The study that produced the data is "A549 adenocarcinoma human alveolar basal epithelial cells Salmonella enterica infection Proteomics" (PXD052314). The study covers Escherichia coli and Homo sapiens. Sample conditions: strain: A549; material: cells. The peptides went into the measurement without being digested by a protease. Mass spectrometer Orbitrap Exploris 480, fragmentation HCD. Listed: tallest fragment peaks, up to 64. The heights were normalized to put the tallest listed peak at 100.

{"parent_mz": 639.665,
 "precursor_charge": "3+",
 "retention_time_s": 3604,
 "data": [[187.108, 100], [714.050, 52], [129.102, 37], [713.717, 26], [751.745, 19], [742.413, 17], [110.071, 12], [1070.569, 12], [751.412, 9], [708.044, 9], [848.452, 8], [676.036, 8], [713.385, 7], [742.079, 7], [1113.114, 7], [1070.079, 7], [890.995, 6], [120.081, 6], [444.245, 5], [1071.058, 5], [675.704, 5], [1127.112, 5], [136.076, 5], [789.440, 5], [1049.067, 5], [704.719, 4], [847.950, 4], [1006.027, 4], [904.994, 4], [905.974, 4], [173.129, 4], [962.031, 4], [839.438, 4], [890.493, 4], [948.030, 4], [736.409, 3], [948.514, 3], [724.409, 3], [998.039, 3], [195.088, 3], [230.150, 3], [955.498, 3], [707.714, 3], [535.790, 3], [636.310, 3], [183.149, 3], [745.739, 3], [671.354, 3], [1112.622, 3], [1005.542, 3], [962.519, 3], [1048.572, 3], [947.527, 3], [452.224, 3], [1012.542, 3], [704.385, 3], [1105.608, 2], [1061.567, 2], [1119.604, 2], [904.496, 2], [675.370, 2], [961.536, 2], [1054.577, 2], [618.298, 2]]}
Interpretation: HGGLSPSIDTLDHIRALD, 0.90
Formula: C82H133N25O28; Intensity explained: 6%; Cleavages seen: 5 of 17; Precursor neutral mass: 1915.973 Da; Order not fixed by the main ion series: H1-G2, G3-S5, P6-S7, I8-L11, H13-D18
Explained peaks: 110.071 [H immonium] | 195.088 [b2] | 452.224 [b5] | 618.298 [b7-H2O] | 636.310 [b7] | 724.409 [y6] | 839.438 [y7]